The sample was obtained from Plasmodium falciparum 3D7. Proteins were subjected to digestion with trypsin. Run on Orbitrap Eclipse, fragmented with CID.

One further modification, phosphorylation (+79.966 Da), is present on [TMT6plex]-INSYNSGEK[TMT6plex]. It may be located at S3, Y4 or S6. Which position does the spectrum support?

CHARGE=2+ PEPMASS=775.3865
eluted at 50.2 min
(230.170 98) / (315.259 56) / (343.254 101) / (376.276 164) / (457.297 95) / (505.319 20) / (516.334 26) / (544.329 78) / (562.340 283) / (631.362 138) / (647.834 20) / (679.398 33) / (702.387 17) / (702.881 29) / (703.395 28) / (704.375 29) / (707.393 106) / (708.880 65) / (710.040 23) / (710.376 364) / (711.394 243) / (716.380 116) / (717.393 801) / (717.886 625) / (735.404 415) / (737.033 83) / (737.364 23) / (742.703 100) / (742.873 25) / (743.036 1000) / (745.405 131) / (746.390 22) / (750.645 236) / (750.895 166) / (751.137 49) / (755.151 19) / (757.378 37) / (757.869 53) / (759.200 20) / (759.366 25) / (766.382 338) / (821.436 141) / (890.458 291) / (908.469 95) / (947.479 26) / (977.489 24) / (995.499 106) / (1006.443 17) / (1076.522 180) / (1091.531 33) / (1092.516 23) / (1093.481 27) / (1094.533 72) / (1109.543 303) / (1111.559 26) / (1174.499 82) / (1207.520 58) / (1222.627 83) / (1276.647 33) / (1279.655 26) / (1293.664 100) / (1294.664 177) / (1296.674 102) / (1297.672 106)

b4 at 707.393 and b5 at 821.436: consistent with S6, not with Y4. When tested against b4 at 707.393, b5 at 821.436 and y6 at 1006.443, the placement at S6 holds and the placement at S3 does not. S6 bears the modification, and the peptide is [TMT6plex]-INSYNS[Phospho]GEK[TMT6plex].

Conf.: near certain
Identified fragments: 230.170 -> whole tag; 315.259 -> a1; 343.254 -> b1; 376.276 -> y1; 457.297 -> b2; 505.319 -> y2; 516.334 -> a3; 544.329 -> b3; 562.340 -> y3; 631.362 -> y4-H3PO4; 679.398 -> a4; 707.393 -> b4; 745.405 -> y5-H3PO4; 766.382 -> p-H2O++; 821.436 -> b5; 890.458 -> b6-H3PO4; 908.469 -> y6-H3PO4; 947.479 -> b7-H3PO4; 995.499 -> y7-H3PO4; 1006.443 -> y6; 1076.522 -> b8-H3PO4; 1093.481 -> y7; 1109.543 -> y8-H3PO4; 1174.499 -> b8; 1207.520 -> y8